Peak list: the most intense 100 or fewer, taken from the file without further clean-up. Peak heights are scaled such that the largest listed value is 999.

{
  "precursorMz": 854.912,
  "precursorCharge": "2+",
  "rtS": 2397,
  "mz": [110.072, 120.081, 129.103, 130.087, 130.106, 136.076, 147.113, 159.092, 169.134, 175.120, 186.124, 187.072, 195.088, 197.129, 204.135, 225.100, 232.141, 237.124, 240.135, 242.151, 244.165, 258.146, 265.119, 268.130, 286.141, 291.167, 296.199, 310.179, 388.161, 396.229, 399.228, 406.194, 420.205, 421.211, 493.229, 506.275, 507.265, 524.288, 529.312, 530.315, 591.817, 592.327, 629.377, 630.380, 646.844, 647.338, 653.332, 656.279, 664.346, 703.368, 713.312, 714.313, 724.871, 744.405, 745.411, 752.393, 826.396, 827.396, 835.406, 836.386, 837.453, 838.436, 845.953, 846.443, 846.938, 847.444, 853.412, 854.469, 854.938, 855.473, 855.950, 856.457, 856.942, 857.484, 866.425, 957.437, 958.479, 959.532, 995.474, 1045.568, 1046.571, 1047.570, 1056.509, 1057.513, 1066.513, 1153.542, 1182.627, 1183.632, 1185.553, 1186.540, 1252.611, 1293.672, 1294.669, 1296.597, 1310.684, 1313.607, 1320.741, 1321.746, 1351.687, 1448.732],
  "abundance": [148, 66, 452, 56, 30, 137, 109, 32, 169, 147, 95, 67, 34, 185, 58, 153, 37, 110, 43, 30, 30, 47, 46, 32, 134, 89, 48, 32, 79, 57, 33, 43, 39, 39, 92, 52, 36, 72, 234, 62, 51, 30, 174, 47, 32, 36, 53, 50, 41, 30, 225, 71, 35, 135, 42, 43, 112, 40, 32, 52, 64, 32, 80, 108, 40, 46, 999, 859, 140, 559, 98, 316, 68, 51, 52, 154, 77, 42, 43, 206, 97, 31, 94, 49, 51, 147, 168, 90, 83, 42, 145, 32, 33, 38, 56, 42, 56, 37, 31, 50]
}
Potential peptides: unknown
Neutral mass: 1707.809 Da

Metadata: Proteins were subjected to digestion with trypsin. Spectra were acquired by HCD fragmentation.